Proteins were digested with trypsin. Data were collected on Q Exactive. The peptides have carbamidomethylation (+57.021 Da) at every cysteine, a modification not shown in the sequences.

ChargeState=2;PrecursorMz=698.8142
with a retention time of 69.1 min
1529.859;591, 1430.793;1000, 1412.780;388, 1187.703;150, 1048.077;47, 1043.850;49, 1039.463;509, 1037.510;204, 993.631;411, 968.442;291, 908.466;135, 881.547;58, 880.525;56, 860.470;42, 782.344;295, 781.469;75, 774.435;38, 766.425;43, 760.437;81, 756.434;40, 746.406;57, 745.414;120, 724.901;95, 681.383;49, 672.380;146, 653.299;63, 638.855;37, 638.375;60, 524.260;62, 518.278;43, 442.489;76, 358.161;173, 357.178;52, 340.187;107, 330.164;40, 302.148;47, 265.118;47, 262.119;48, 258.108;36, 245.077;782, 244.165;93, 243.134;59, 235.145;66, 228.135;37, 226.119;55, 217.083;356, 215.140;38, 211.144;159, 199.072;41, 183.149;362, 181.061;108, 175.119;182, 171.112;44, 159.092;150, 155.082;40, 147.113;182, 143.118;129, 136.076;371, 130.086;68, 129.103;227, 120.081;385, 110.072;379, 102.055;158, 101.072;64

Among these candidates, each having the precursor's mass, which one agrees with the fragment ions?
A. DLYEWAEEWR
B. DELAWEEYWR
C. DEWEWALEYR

B

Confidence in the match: near certain
Assignments: y1 = 175.119, y3 = 524.260, y4 = 653.299, y5 = 782.344, y6 = 968.442, y7 = 1039.463, b2 = 245.077, b3 = 358.161, a2 = 217.083, a3 = 330.164, E immonium = 102.055, Y immonium = 136.076, W immonium = 159.092
Another precursor seems to contribute: RIPGFPIVLHGSSSVPIEYVQEIEK/4 at m/z 699.39, with y1 = 147.113, y4 = 518.278, y6 = 745.414, b7 = 781.469, b9 = 993.631, y8 = 1037.510, b11 = 1187.703